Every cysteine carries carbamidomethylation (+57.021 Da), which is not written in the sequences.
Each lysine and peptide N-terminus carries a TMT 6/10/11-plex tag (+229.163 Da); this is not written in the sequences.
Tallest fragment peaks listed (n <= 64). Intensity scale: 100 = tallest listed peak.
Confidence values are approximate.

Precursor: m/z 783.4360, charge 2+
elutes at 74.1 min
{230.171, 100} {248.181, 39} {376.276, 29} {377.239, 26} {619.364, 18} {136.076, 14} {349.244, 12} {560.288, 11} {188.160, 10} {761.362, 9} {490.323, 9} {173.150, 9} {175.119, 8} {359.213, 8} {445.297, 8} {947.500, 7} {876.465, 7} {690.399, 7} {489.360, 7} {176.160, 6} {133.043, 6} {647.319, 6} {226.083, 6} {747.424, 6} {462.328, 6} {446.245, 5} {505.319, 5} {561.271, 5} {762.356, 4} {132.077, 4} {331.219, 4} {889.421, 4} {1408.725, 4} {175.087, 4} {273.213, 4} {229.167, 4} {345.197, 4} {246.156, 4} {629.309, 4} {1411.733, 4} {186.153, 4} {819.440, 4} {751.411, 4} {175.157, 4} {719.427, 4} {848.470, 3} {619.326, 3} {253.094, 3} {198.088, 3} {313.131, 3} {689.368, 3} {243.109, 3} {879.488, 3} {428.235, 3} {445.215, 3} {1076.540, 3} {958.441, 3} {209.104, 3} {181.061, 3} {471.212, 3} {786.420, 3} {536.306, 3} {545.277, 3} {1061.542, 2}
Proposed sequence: FIEQEANEK
Probability correct: 99%
Other candidates: none close
Intensity explained: 48%; Bonds covered: 8 of 8; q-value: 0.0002
Peak annotations:
{230.171, 100} [whole tag] {248.181, 39} [?] {376.276, 29} [y1] {377.239, 26} [b1] {619.364, 18} [b3] {136.076, 14} [?] {349.244, 12} [a1] {560.288, 11} [?] {188.160, 10} [?] {761.362, 9} [?] {490.323, 9} [b2] {173.150, 9} [?] {175.119, 8} [?] {359.213, 8} [?] {445.297, 8} [?] {947.500, 7} [b6] {876.465, 7} [b5] {690.399, 7} [y4] {489.360, 7} [?] {176.160, 6} [?] {133.043, 6} [?] {647.319, 6} [?] {226.083, 6} [?] {747.424, 6} [b4] {462.328, 6} [a2] {446.245, 5} [?] {505.319, 5} [y2] {561.271, 5} [?] {762.356, 4} [?] {132.077, 4} [?] {331.219, 4} [?] {889.421, 4} [?] {1408.725, 4} [?] {175.087, 4} [?] {273.213, 4} [?] {229.167, 4} [?] {345.197, 4} [?] {246.156, 4} [?] {629.309, 4} [?] {1411.733, 4} [?] {186.153, 4} [?] {819.440, 4} [y5] {751.411, 4} [?] {175.157, 4} [?] {719.427, 4} [a4] {848.470, 3} [a5] {619.326, 3} [?] {253.094, 3} [?] {198.088, 3} [?] {313.131, 3} [?] {689.368, 3} [?] {243.109, 3} [?] {879.488, 3} [?] {428.235, 3} [?] {445.215, 3} [?] {1076.540, 3} [y7] {958.441, 3} [?] {209.104, 3} [?] {181.061, 3} [?] {471.212, 3} [?] {786.420, 3} [?] {536.306, 3} [?] {545.277, 3} [?] {1061.542, 2} [b7]

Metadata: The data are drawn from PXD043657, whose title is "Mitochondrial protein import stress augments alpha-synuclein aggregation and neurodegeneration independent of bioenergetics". Source organism: Mus musculus. Experimental condition: material: spinal cord, Triton X-100 insoluble fraction; extract: 0.5% Triton X-100 insoluble fraction. The sample was digested using trypsin. What were the spectra measured on? Orbitrap Fusion Lumos.